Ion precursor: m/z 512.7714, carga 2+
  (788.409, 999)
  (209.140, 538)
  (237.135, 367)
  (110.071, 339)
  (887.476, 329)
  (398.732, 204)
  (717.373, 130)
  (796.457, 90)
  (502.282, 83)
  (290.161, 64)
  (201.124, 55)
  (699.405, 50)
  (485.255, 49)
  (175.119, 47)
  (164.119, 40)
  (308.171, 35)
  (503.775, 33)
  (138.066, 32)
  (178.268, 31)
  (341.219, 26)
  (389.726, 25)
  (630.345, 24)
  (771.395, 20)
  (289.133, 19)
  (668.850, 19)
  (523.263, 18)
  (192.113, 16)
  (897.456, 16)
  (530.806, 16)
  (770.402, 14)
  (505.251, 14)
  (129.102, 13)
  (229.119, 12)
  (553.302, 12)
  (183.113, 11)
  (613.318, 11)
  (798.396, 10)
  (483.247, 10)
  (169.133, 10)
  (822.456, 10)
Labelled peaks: 788.41 -> y7; 209.14 -> a2; 237.14 -> b2; 110.07 -> immonium H; 887.48 -> y8; 717.37 -> y6; 502.28 -> y4; 290.16 -> b3-H2O; 485.26 -> y4-NH3; 175.12 -> y1; 308.17 -> b3; 630.35 -> y5; 289.13 -> y2-NH3; 523.26 -> b5; 770.40 -> y7-H2O; 505.25 -> b5-H2O; 613.32 -> y5-NH3
Interpretation: HVASQPVMR
Probability correct: 0.99
Modifications: none; Monoisotopic mass: 1023.5284 Da; Precursor mass error: -0.1 ppm; Intensity explained: 80%; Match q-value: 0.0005; Organism: Homo sapiens; Order taken from the database: P6-M8

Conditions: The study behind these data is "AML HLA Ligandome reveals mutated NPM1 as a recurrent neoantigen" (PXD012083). Derived from Homo sapiens. The sample: clinical group: acute myeloid leukemia; extract: HLA-bound peptides (immunoprecipitation). Which protease was used? None; the peptides were measured undigested. For these spectra the fragmentation method was HCD.